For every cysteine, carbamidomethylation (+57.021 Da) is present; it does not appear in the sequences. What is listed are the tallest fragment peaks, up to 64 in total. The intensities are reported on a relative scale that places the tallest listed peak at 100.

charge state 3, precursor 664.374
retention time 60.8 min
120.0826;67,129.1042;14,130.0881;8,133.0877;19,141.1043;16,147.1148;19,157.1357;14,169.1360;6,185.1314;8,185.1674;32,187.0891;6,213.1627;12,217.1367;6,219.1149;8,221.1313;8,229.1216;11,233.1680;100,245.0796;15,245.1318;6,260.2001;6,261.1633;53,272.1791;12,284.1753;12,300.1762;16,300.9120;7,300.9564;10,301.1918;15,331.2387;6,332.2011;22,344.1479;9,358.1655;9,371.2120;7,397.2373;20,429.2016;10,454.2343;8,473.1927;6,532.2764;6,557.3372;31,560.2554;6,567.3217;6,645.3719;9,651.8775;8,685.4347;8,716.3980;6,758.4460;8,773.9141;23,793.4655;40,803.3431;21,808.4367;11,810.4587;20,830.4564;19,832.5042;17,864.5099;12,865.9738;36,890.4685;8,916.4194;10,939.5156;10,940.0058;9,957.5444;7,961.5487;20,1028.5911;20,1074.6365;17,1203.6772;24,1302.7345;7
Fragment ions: 147.11 y1 +K | 260.20 y2 +L | 331.24 y3 +A | 557.34 y5 +PE | 685.43 y6 +K | 832.50 y7 +F | 961.55 y8 +E | 1074.64 y9 +L | 1203.68 y10 +E | 651.88 y11^2 +V | 716.40 y12^2 +E | 773.91 y13^2 +D | 830.46 y14^2 +L | 865.97 y15^2 +A | 939.52 y16^2 +F | 261.16 b2 +LF | 332.20 b3 +A | 129.10 y1-H2O | 130.09 y1-NH3 | 233.17 a2 | 157.14 internal AL-CO | 185.13 internal AL | 219.11 internal FA | 229.12 internal LD | 245.08 internal DE | 344.15 internal DEV | 358.17 internal LDE | 429.20 internal ALDE | 473.19 internal DEVE | 120.08 imm(F)
Plausible peptides: {"LFALDEVELEFKPEALK": 0.99}
PTMs: none; Elemental formula: C94H147N19O28; Theoretical neutral mass: 1990.0663 Da; Bond coverage: 15 of 16; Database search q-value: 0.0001; Protein: ATP-dependent Clp protease ATP-binding subunit ClpX (clpX, A0A2R7ZZM6); Protein positions: 334-350; Neutral mass: 1990.100 Da

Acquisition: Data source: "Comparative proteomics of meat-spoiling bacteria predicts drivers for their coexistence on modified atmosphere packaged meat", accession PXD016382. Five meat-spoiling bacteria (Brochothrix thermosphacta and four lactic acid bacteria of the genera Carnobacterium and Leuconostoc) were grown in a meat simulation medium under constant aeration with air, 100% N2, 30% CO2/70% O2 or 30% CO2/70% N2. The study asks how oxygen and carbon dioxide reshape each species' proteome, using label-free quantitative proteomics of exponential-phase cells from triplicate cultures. Sample conditions: material: bacterial cells; medium: meat simulation medium; time: exponential growth phase. The peptides result from digestion with trypsin. Fragmentation by HCD; spectra measured on Q Exactive HF-X.